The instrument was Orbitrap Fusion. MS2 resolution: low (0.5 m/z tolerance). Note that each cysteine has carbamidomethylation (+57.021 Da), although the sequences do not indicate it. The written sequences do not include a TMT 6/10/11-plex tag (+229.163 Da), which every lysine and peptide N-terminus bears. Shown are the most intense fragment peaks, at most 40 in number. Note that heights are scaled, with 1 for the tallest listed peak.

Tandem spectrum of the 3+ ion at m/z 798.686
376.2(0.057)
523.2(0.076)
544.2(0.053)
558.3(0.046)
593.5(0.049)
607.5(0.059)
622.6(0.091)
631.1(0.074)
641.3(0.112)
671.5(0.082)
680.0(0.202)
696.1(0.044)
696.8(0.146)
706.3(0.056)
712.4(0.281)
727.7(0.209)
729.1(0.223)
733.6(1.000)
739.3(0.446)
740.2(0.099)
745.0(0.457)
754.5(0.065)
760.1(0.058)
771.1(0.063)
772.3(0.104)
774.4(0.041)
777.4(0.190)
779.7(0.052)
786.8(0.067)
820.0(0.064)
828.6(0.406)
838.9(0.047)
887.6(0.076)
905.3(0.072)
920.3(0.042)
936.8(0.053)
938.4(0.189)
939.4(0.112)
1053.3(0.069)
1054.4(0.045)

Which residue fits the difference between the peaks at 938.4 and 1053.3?
Subtraction gives 114.9, which matches the residue mass of aspartate (D) (115.0).

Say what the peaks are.
ion	m/z
y1 +K	376.2
y2 +M(+15.99)	523.2
y6	938.4
y7 +D	1053.3
y10++ +PIQ	696.8
y12++ +PS(+79.97)	828.6
b4	739.3
b9++	671.5
b10++ +D	729.1
y6-H2O	920.3
b4-H3PO4	641.3
b6-H3PO4	905.3
b8-H3PO4++	558.3
b9-H3PO4++	622.6
b10-H3PO4++	680.0
b14-H3PO4++	887.6
b4 13C	740.2
y6 13C	939.4
y7 13C	1054.4

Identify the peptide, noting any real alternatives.
AS(+79.97)RDPS(+79.97)PIQDGNEDM(+15.99)K 0.99

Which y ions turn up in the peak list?
y1, y2, y6, y7, y10 and y12.